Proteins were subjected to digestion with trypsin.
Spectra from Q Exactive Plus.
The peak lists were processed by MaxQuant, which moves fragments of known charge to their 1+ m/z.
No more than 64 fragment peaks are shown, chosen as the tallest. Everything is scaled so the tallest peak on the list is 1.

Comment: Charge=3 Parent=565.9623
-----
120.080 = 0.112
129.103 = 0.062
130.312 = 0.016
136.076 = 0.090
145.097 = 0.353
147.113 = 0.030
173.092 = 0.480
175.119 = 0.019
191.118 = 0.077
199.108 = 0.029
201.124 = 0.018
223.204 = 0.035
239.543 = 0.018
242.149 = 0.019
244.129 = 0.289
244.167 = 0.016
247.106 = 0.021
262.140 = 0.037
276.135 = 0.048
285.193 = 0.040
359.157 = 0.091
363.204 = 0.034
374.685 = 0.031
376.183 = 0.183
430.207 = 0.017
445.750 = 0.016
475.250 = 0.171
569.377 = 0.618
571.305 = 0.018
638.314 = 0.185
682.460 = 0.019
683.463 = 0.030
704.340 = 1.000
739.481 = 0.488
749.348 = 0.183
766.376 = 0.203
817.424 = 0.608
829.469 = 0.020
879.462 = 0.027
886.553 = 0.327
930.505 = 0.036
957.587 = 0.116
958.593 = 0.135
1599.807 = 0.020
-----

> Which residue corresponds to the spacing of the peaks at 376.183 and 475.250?
The gap is 99.067, which matches valine (V), residue mass 99.068.

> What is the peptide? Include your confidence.
RMSLTDLIQYVNDK
P(correct): 99%

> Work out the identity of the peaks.
* 704.34 = b6
* 817.42 = b7
* 244.13 = y2-H2O
* 766.38 = y6
* 638.31 = y5
* 376.18 = y3
* 749.35 = y6-NH3
* 475.25 = y4
* 359.16 = y3-NH3
* 136.08 = imm Y
* 129.10 = y1-H2O
* 262.14 = y2
* 930.51 = b8
* 374.69 = y6-H2O 2+
* 147.11 = y1
* 879.46 = y7
* 242.15 = int(IQ)
* 571.31 = b5-H2O
* 201.12 = int(SL)

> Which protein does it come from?
Argininosuccinate synthase (argG, A0A060HL48), residues 237 to 250.